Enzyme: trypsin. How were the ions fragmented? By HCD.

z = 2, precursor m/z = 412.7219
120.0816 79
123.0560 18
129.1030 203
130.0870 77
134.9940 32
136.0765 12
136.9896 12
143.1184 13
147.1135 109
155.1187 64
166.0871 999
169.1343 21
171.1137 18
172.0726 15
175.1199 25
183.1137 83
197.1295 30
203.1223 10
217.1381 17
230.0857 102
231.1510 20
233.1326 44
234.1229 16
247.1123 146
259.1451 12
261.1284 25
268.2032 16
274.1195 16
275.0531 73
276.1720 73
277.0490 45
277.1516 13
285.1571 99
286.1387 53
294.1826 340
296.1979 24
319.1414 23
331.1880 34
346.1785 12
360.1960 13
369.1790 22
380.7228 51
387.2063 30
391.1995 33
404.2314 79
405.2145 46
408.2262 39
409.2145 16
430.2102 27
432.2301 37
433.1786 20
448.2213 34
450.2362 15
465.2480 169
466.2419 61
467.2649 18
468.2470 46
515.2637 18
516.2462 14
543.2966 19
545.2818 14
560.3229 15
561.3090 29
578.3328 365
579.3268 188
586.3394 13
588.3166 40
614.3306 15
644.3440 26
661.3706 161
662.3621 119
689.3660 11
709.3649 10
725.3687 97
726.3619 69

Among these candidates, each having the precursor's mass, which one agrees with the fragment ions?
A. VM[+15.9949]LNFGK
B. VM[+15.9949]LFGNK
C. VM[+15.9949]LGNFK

VM[+15.9949]LGNFK (C). Looking at matched b and y ions, we get 6 for A, 6 for B and 8 for C.

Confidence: confident, 99%
Peak identities:
Imm-F: 120.0816
y1-H2O: 129.1030
y1-NH3: 130.0870
y1: 147.1135
b2-CH4SO: 183.1137
b2: 247.1123
y2-H2O: 276.1720
internal-LGN: 285.1571
y2: 294.1826
b3-CH4SO: 296.1979
internal-GNF: 319.1414
b3: 360.1960
prec-CH4SO++: 380.7228
y3-NH3: 391.1995
y3: 408.2262
y4-NH3: 448.2213
y4: 465.2480
b5-CH4SO: 467.2649
y5-NH3: 561.3090
y5: 578.3328
b6-CH4SO: 614.3306
y6-CH4SO: 661.3706
y6: 725.3687